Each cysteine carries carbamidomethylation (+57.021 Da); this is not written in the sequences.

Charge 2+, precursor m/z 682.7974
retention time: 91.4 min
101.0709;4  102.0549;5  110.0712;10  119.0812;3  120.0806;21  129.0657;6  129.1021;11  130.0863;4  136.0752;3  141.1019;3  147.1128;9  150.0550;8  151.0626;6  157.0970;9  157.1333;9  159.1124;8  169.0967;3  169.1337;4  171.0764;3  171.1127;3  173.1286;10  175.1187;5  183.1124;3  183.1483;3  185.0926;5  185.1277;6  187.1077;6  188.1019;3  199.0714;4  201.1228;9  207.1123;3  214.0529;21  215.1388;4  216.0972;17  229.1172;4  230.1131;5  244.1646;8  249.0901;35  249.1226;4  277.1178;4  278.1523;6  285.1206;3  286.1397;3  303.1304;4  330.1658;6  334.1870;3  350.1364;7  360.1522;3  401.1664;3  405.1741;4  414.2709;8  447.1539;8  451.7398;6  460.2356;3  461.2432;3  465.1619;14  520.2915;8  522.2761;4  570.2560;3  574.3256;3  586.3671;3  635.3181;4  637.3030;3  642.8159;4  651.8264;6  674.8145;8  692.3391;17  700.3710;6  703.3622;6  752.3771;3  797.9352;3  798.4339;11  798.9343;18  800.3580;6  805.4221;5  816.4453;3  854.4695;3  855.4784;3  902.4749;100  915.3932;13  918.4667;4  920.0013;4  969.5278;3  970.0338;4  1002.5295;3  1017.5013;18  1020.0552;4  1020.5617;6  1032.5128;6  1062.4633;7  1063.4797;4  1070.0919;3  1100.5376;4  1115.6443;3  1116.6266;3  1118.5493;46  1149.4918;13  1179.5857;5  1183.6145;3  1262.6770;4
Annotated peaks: imm(F) 120.08; b2 216.10; y7 915.39; y9 1149.49; y1-H2O 129.10; y1 147.11; y8 1062.46; y6 800.36; y2 278.15; y1-NH3 130.09; y4 522.28; b3 303.13; b2-NH3 199.07; imm(Y) 136.08; y5 637.30; b3-H2O 285.12; a2 188.10
Matches:
1. TNSFDYDMIMK | 99%
PTMs: none
Elemental formula: C59H89N13O20S2
Monoisotopic mass: 1363.5788 Da
Mass error: +1.0 ppm
Share of listed intensity explained: 17%
Bonds covered: 8 of 10
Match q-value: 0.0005
Order not shown by the fragments: T1-N2, M8-I9

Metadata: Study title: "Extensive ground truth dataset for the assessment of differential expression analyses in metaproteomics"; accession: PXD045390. Protease for the digest: trypsin. Precursors were fragmented using HCD; instrument: Orbitrap Exploris 480.